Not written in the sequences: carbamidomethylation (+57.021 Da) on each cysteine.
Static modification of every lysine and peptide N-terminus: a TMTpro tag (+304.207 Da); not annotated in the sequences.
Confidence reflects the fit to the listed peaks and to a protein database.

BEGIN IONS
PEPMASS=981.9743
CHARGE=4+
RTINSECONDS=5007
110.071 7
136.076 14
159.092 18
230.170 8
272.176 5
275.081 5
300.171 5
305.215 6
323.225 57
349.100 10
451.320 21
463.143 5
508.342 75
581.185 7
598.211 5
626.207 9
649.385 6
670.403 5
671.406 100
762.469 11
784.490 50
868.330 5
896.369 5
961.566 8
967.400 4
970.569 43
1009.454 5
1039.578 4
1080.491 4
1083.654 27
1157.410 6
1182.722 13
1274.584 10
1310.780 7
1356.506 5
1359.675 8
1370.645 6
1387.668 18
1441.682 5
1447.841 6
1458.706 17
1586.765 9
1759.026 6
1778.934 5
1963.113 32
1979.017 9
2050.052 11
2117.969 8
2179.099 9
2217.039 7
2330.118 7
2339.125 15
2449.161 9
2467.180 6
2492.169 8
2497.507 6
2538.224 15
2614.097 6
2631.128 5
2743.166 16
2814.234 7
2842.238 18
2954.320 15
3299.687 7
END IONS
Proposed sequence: MGCNYGSSLLAQCEAAENGCHQVLWLYGK [99%]
Mods: only the fixed ones | Molecular formula: C157[13C]14H264N42[15N]4O51S4 | Mass error: -0.8 ppm | Backbone bonds with an ion: 17 of 28 | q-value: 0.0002 | Observed mass: 3923.868 Da | Order taken from the database: M1-L9, A16-E17, N18-C20
Matched peaks: 110.071 -> immonium H; 136.076 -> immonium Y; 159.092 -> immonium W; 272.176 -> internal LW-28; 275.081 -> internal CN; 300.171 -> internal LW; 305.215 -> tag ion; 451.320 -> y1; 508.342 -> y2; 671.406 -> y3; 784.490 -> y4; 970.569 -> y5; 1083.654 -> y6; 1182.722 -> y7; 1274.584 -> b9; 1310.780 -> y8; 1359.675 -> a10; 1370.645 -> b10-17; 1387.668 -> b10; 1441.682 -> b11-17; 1447.841 -> y9; 1458.706 -> b11; 1586.765 -> b12; 1778.934 -> y12; 1979.017 -> y14; 2050.052 -> y15; 2179.099 -> y16; 2339.125 -> y17; 2449.161 -> y18-18; 2467.180 -> y18; 2538.224 -> y19; 2743.166 -> b22; 2814.234 -> a23; 2842.238 -> b23

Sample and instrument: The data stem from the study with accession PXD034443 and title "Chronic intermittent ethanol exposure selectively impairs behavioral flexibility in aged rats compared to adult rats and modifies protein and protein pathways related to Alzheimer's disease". Biological source: Rattus norvegicus. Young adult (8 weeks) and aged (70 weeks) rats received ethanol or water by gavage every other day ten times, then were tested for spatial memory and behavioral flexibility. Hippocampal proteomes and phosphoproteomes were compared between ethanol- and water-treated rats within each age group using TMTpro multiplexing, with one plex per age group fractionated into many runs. Sample conditions: material: hippocampus; time: young adult (8 weeks old at start); tmt mix: ethanol gavage and water gavage rats; fraction: 9. Digested with trypsin. Acquisition instrument: Q Exactive HF.